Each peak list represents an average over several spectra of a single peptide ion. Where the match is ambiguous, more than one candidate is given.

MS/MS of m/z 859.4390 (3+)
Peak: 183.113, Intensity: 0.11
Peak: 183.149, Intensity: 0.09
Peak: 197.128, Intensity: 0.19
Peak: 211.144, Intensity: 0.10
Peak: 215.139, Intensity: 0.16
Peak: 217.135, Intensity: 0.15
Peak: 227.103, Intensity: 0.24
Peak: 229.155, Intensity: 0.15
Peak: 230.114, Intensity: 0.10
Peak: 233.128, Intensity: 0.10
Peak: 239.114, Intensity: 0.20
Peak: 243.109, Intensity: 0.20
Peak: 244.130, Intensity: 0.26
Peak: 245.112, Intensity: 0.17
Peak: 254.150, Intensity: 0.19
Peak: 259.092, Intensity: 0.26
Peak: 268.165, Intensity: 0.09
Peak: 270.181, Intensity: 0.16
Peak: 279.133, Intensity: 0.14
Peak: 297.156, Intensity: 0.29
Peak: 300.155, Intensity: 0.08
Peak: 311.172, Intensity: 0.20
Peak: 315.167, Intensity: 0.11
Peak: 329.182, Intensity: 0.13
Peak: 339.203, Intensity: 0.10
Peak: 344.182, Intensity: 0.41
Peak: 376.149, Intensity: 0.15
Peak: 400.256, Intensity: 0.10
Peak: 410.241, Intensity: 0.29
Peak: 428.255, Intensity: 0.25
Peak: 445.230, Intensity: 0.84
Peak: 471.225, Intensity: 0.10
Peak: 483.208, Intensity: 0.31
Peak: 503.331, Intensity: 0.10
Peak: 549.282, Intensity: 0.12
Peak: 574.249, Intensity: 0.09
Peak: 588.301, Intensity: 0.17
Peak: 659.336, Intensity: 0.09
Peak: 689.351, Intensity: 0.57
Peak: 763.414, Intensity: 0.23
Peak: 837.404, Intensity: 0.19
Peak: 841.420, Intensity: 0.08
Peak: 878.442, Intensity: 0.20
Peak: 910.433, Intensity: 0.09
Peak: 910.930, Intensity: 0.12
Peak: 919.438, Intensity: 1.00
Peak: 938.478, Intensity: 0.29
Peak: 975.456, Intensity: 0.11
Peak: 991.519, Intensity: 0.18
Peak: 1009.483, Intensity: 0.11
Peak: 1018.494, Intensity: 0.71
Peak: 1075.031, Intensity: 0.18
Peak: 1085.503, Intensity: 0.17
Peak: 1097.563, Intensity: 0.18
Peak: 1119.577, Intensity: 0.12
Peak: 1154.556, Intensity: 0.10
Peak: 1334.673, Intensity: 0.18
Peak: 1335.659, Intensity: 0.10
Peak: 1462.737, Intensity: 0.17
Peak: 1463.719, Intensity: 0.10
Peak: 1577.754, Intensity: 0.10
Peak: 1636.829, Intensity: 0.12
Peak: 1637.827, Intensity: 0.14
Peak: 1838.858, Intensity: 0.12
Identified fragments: {"y4+": 503.331, "y6+ +ME": 763.414, "y7+ +D": 878.442, "y8+ +I": 991.519, "y9+ +Q": 1119.577, "y11+ +SQ": 1334.673, "y12+ +Q": 1462.737, "y13+ +D": 1577.754, "y15++ +PY": 919.438, "y17++ +PT": 1018.494, "y18++ +L": 1075.031, "b3+ +GVI": 270.181, "b5+ +SA": 428.255, "y11-NH3++": 659.336, "y15-H2O++": 910.433, "y15-NH3++": 910.930, "y17-H2O++": 1009.483, "b4-H2O+": 339.203, "b5-H2O+": 410.241, "a5+": 400.256, "int. PYD": 376.149, "int. PTPYD": 574.249, "y11+ iso1": 1335.659, "y12+ iso1": 1463.719}
Match: GVISALPTPYDQSQQIDMESLRK
Probability correct: 99%
Calculated monoisotopic mass: 2575.2952 Da
Bonds covered: 12 of 22
Residues whose order the peaks leave open: G1-I3, S4-A5, P7-T8, P9-Y10, S13-Q14, M18-E19, S20-K23

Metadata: Biological source: Escherichia coli. Dissociation method: HCD.